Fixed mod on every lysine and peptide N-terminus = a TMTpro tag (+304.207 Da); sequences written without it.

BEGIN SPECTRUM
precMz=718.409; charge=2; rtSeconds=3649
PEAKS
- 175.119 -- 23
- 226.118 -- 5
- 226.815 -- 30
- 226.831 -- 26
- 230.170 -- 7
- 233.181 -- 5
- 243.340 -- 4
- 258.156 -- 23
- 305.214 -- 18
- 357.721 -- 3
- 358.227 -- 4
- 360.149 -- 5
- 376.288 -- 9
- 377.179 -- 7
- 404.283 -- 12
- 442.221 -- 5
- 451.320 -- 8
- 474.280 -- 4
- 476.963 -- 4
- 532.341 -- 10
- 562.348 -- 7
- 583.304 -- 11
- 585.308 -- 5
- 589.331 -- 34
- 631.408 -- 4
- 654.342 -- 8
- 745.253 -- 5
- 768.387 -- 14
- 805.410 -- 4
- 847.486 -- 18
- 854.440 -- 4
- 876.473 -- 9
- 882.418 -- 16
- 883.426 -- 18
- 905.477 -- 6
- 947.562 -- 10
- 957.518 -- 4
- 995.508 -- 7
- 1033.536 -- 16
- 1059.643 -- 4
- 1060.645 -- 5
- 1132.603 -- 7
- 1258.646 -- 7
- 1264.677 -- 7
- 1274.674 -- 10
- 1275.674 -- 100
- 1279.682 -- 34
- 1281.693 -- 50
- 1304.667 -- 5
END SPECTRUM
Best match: VQVTDVISDR [99%]
Molecular formula: C55[13C]7H107N15[15N]2O21
Backbone bonds with an ion: 6 of 9
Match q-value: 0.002
Taxon: Bdellovibrio bacteriovorus
Measured neutral mass: 1434.803 Da
What each peak is:
- y1, 175.119
- cleaved tag, 305.214
- y3-NH3, 360.149
- a1, 376.288
- y3, 377.179
- b1, 404.283
- b2, 532.341
- y5, 589.331
- b3, 631.408
- y7, 805.410
- b5, 847.486
- b7, 1059.643

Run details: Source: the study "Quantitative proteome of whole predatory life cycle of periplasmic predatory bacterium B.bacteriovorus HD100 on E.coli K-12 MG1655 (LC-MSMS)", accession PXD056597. The sample analysed here came from Bdellovibrio bacteriovorus HD100. Experimental condition: strain: HD100 and K-12 MG1655; material: cell pellet; genotype: wild type; medium: Ca/HEPES buffer. Protease: trypsin. Run on Orbitrap Fusion Lumos.